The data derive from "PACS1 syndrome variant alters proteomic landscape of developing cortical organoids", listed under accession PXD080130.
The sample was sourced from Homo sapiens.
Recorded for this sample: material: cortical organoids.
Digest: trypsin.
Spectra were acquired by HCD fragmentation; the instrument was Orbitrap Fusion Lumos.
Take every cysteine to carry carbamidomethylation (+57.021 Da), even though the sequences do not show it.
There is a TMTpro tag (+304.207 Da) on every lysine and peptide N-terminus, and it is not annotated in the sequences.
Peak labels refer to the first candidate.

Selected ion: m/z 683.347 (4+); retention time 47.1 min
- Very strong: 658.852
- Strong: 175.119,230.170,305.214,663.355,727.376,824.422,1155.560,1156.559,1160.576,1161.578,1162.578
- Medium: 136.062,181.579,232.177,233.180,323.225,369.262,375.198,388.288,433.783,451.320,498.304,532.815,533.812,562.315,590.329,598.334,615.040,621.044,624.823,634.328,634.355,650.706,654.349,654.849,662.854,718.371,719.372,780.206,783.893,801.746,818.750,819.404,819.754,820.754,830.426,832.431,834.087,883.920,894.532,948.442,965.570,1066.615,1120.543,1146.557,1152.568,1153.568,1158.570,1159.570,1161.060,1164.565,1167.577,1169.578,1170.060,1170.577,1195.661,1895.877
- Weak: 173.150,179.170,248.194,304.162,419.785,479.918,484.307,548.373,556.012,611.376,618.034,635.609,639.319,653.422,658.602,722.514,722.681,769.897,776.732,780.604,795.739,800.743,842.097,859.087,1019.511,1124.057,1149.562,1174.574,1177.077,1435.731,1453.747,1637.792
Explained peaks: 175.119 (y1 +R); 304.162 (y2 +E); 375.198 (y3 +A); 894.532 (y5 +SK); 965.570 (y6 +A); 1066.615 (y7 +T); 533.812 (y7 2+); 1195.661 (y8 +E); 598.334 (y8 2+); 662.854 (y9 2+ +E); 1453.747 (y10 +E); 727.376 (y10 2+); 369.262 (b1 2+ +K); 433.783 (b2 2+ +E); 498.304 (b3 2+ +E); 639.319 (b5 2+ +S[Phospho]D); 1435.731 (y10-H2O); 718.371 (y10-H2O 2+); 1637.792 (y12-H3PO4); 819.404 (y12-H3PO4 2+); 883.920 (y13-H3PO4 2+); 1895.877 (y14-H3PO4); 948.442 (y14-H3PO4 2+); 532.815 (b4-H3PO4 2+); 590.329 (b5-H3PO4 2+); 654.849 (b6-H3PO4 2+); 719.372 (b7-H3PO4 2+); 783.893 (b8-H3PO4 2+); 1169.578 (b12-H2O 2+); 658.852 (prec-H3PO4 4+); 305.214 (tag ion)
What it could be:
1) KEES[Phospho]DEEETASKAER [very high]
Formula: C92[13C]21H188N23[15N]6O45P; Calculated mass: 2729.3578 Da; Bonds covered: 12 of 14; Order taken from the database: S4-D5, S11-K12